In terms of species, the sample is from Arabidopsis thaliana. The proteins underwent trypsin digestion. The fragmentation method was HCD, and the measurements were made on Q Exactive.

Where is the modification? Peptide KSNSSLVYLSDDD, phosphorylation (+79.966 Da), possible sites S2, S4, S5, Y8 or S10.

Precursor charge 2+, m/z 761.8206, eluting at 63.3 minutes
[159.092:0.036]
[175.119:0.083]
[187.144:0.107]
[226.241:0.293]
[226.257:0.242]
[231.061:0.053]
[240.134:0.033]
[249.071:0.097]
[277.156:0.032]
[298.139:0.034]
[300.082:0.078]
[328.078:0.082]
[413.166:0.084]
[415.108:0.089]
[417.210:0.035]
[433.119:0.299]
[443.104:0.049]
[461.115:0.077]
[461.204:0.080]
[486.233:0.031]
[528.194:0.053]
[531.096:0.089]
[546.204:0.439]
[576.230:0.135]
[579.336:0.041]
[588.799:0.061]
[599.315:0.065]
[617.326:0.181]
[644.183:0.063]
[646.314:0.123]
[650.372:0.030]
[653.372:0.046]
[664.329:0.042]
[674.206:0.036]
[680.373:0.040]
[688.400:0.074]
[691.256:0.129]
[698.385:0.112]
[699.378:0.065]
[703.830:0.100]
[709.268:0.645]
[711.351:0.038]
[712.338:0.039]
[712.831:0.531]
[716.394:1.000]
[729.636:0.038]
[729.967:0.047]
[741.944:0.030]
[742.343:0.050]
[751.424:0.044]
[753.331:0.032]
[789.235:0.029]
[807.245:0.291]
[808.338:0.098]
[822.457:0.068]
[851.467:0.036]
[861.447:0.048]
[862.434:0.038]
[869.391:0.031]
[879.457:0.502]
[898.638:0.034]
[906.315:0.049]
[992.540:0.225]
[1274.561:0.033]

When tested against y4 at 531.096, b8 at 879.457 and b9 at 992.540, the placement at S10 holds and the placement at Y8 does not. Agreement with b7 at 716.394, y6 at 807.245 and b8 at 879.457 is found for S10 but not for S5. The ion evidence from b7 at 716.394, y6 at 807.245 and b8 at 879.457 matches a modified S10 and not a modification on S4. Answer: S10 (KSNSSLVYLS(+79.97)DDD).

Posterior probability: 0.99
Peak assignments:
231.06 y2-H2O
249.07 y2
277.16 int. YL
417.21 b4
433.12 y4-H3PO4
486.23 b5-H2O
531.10 y4
546.20 y5-H3PO4
588.80 b11-H3PO4²⁺
599.32 b6-H2O
617.33 b6
644.18 y5
646.31 b12-H3PO4²⁺
688.40 a7
698.39 b7-H2O
709.27 y6-H3PO4
712.83 parent-H3PO4²⁺
716.39 b7
789.24 y6-H2O
807.25 y6
808.34 y7-H3PO4
851.47 a8
861.45 b8-H2O
862.43 b8-NH3
879.46 b8
906.32 y7
992.54 b9
1274.56 b11